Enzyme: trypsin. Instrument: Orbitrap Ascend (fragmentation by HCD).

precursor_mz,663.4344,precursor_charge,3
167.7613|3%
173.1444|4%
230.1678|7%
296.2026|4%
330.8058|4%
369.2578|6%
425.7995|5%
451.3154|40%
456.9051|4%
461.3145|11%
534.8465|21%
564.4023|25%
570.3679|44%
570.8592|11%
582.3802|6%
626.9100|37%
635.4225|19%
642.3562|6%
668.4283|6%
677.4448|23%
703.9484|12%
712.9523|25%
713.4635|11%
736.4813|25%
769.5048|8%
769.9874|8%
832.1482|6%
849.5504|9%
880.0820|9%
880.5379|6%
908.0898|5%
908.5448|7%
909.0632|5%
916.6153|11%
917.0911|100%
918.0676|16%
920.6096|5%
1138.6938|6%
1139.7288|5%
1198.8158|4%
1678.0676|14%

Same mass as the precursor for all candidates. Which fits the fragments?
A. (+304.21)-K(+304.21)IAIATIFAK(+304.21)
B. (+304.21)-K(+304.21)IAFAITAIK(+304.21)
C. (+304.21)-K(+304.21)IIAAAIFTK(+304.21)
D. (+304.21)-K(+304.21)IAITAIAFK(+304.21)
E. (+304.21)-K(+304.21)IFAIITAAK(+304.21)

Answer: B
Matched b and y ions per candidate: 6 for A, 15 for B, 5 for C, 6 for D and 7 for E.

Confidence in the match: 99%
Marked peaks: 369.2578: b1²⁺, 425.7995: b2²⁺, 451.3154: y1, 461.3145: b3²⁺, 534.8465: b4²⁺, 564.4023: y2, 570.3679: b5²⁺, 626.9100: b6²⁺, 668.4283: b7-H2O²⁺, 677.4448: b7²⁺, 703.9484: b8-H2O²⁺, 712.9523: b8²⁺, 736.4813: y4, 769.5048: b9²⁺, 849.5504: y5, 920.6096: y6, 1138.6938: y8, 1139.7288: b5